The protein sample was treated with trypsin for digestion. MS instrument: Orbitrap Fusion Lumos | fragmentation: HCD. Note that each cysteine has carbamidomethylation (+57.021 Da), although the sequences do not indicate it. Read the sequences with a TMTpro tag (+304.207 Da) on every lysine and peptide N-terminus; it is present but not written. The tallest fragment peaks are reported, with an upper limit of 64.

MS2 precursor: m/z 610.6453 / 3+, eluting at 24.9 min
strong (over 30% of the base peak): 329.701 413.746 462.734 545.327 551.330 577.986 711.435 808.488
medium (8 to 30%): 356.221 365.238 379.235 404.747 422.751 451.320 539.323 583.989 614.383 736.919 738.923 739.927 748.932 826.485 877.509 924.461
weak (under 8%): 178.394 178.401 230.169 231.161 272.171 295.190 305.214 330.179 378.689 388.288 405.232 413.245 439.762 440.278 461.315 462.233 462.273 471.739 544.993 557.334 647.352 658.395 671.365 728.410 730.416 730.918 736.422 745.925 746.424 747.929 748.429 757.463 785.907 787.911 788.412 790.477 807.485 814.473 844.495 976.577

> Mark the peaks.
451.320 is y1 +K; 614.383 is y2 +Y; 711.435 is y3 +P; 356.221 is y3++; 808.488 is y4 +P; 404.747 is y4++; 461.315 is b1 +R; 231.161 is b1++; 295.190 is b2++ +Q; 378.689 is b3++ +S(ph); 790.477 is y4-H2O; 877.509 is y5-H3PO4; 976.577 is y6-H3PO4; 658.395 is b3-H3PO4; 329.701 is b3-H3PO4++; 757.463 is b4-H3PO4; 379.235 is b4-H3PO4++; 924.461 is b5-H3PO4; 462.734 is b5-H3PO4++; 577.986 is p-H3PO4+++; 305.214 is tag ion

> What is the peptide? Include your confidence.
RQS(ph)VS(ph)PPYK
P(correct): 0.99
Alternatives: n/a

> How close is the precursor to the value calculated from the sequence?
A theoretical m/z of 610.6451 puts the error at +0.3 ppm.

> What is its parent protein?
Cyclin-dependent kinase 12 (CDK12, Q9NYV4), residues 272 to 280.

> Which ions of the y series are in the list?
y1, y2, y3 and y4.